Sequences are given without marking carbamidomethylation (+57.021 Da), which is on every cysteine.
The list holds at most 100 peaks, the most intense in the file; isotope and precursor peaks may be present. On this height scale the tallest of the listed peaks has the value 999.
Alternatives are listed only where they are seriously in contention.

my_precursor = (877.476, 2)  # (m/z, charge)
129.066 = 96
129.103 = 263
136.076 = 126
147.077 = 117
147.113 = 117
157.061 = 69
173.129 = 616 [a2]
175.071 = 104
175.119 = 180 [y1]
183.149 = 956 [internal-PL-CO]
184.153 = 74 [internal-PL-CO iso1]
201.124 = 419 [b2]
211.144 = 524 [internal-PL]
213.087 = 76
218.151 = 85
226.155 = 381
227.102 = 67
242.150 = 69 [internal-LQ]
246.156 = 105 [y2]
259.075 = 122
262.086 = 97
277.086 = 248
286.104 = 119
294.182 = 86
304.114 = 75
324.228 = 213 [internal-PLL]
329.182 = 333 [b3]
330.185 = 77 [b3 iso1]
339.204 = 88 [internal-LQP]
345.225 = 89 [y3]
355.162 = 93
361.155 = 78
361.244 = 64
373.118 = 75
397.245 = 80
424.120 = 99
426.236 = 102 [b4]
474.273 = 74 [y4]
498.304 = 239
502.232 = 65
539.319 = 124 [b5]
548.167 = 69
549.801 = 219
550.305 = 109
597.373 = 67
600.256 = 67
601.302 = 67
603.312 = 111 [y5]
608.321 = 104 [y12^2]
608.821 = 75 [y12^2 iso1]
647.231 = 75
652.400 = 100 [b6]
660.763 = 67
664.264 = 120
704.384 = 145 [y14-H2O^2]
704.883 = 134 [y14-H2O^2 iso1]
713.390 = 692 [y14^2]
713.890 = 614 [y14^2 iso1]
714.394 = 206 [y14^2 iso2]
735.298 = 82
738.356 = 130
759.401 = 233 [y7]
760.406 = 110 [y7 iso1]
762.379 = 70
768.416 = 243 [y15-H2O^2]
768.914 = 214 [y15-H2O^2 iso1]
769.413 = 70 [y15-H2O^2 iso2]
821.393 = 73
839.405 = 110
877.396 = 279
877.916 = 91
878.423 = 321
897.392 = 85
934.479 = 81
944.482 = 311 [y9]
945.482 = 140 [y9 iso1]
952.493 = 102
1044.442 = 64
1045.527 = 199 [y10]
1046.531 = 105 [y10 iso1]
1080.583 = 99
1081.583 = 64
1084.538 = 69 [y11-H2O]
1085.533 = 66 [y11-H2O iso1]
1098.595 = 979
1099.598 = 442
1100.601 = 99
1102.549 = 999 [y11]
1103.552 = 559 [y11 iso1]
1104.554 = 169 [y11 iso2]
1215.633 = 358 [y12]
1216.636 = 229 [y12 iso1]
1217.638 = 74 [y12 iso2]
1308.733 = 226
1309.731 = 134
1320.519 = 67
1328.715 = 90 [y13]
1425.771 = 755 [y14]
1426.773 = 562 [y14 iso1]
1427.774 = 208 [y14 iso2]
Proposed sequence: SLQPLLGTGQGVEEVAR (very high, 99%)
Mods: none | Calculated monoisotopic mass: 1752.9370 Da | Explained intensity: 62% | Bonds covered: 13 of 16 | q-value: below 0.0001 | Protein: Corrinoid adenosyltransferase MMAB (Esi_0186_0010, D8LH13) | Location: 215-231 | Precursor neutral mass: 1752.937 Da

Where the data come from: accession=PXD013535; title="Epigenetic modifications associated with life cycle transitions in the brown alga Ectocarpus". The sample was obtained from Ectocarpus siliculosus. Enzyme: trypsin. These are HCD spectra acquired on Q Exactive HF-X.